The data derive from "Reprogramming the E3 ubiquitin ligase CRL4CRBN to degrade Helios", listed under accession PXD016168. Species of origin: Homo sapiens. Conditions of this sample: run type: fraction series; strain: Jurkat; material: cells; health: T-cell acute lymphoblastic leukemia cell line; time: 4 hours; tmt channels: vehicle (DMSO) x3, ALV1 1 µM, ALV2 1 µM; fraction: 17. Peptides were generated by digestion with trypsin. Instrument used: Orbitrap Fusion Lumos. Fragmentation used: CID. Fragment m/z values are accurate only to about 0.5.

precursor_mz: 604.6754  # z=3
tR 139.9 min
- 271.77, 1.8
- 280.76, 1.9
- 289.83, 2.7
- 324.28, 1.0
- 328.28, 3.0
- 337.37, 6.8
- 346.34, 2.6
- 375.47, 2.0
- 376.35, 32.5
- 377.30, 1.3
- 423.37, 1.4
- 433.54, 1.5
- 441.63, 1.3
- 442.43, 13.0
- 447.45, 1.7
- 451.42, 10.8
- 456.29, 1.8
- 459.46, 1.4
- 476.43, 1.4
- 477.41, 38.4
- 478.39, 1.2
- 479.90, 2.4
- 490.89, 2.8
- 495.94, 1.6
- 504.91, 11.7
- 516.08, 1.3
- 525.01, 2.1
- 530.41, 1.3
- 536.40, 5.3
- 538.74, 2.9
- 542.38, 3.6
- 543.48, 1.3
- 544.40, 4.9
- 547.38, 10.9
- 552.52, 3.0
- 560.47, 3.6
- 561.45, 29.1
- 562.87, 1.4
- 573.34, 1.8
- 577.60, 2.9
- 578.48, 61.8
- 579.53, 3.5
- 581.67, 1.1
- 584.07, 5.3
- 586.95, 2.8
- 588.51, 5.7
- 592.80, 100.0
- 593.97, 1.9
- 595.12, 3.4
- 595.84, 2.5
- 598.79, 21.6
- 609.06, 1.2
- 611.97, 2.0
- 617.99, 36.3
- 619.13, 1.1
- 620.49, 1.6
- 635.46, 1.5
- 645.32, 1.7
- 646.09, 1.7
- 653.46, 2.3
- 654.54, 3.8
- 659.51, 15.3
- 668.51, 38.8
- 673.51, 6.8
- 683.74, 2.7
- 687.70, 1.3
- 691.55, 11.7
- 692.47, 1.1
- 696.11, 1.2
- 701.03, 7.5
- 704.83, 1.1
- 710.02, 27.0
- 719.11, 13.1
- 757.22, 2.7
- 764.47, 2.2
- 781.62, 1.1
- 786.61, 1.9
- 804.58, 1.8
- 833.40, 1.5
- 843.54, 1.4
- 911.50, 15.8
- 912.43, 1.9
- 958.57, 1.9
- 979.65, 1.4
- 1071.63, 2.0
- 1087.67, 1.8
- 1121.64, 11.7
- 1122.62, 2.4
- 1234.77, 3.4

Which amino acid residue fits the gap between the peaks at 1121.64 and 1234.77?
The peaks are 113.13 apart, matching leucine or isoleucine (L/I) with residue mass 113.08.

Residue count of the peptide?
The peptide is 13 residues long.

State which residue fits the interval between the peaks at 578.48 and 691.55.
Between the peaks lies a gap of 113.07, matching leucine or isoleucine (L/I), for which the residue mass is 113.08.

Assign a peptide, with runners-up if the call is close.
YSLRDEFPLLTTK(tmt) (prob. 99%)

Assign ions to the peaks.
376.35 y1
477.41 y2
578.48 y3
289.83 y3(2+)
691.55 y4
451.42 y6(2+)
525.01 y7(2+)
764.47 b6
911.50 b7
504.91 b8(2+)
1121.64 b9
1234.77 b10
617.99 b10(2+)
668.51 b11(2+)
719.11 b12(2+)
560.47 y3-H2O
673.51 y4-H2O
442.43 y6-H2O(2+)
552.52 b9-H2O(2+)
659.51 b11-H2O(2+)
710.02 b12-H2O(2+)
561.45 b9(2+) or y3-NH3
598.79 precursor-H2O(3+)
377.30 y1 13C
478.39 y2 13C
579.53 y3 13C
692.47 y4 13C
912.43 b7 13C
1122.62 b9 13C